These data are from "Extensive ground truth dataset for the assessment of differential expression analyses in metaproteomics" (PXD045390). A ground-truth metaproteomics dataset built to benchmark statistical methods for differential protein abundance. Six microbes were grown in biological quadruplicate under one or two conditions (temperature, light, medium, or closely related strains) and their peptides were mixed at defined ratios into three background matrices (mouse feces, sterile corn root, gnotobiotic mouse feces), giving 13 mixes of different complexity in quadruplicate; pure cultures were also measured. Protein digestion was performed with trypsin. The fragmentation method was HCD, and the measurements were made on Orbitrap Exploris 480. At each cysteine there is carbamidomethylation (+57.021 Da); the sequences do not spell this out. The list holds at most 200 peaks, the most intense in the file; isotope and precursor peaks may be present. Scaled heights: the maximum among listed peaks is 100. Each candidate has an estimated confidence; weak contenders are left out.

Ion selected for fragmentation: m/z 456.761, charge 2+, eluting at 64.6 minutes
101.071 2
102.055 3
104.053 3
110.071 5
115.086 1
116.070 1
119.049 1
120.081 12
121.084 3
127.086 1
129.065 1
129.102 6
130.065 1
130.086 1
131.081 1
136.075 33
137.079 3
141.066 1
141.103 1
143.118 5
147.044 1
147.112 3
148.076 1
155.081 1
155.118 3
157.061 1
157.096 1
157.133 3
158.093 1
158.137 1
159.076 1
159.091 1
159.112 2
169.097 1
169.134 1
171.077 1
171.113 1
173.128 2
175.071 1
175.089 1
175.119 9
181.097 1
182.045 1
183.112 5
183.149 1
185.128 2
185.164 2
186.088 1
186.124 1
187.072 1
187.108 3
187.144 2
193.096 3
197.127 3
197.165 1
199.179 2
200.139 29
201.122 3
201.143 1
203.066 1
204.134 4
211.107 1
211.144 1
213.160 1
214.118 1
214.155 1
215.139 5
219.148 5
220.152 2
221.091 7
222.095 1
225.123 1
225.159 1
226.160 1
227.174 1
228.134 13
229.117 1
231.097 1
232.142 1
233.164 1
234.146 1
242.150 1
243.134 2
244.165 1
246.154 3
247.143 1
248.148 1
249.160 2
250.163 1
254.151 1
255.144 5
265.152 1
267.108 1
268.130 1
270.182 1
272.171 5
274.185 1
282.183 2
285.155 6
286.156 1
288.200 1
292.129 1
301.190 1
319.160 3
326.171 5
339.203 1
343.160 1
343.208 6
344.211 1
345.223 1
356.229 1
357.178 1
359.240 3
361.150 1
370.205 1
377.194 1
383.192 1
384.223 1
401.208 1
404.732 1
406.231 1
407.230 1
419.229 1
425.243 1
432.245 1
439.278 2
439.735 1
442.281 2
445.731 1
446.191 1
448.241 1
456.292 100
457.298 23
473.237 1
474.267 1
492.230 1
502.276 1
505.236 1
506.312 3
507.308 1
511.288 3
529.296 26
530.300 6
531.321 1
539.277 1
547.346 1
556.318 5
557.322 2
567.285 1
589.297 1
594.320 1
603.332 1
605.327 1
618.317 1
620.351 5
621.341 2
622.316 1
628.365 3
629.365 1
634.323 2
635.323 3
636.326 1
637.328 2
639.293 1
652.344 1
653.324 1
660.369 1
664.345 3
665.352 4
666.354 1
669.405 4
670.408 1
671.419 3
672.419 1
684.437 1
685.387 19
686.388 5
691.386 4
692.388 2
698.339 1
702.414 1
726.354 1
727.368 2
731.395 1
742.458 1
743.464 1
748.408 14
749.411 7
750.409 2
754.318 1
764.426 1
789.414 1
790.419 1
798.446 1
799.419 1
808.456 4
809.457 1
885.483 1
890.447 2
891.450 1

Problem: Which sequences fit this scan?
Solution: NLGVPLDGK [99%]

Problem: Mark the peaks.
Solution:
129.102 → y1-H2O+
130.086 → y1-NH3+
147.112 → y1+
186.124 → y2-H2O+
187.108 → y2-NH3+
200.139 → a2+
201.143 → a2+ isotope
204.134 → y2+
211.107 → b2-NH3+
228.134 → b2+
254.151 → int GVP
265.152 → y5++
268.130 → b3-NH3+
270.182 → int LGV
285.155 → b3+
286.156 → b3+ isotope
319.160 → y3+
326.171 → int PLD
356.229 → a4+
383.192 → int PLDG
384.223 → b4+
432.245 → y4+
511.288 → y5-H2O+
529.296 → y5+
530.300 → y5+ isotope
628.365 → y6+
629.365 → y6+ isotope
685.387 → y7+
686.388 → y7+ isotope
Probable co-eluting peptide: YGANFLAR (2+), giving y1+ 175.119, b2+ 221.091, y2+ 246.154, b3+ 292.129, y3+ 359.240, y5+ 620.351, y6+ 691.386, y7+ 748.408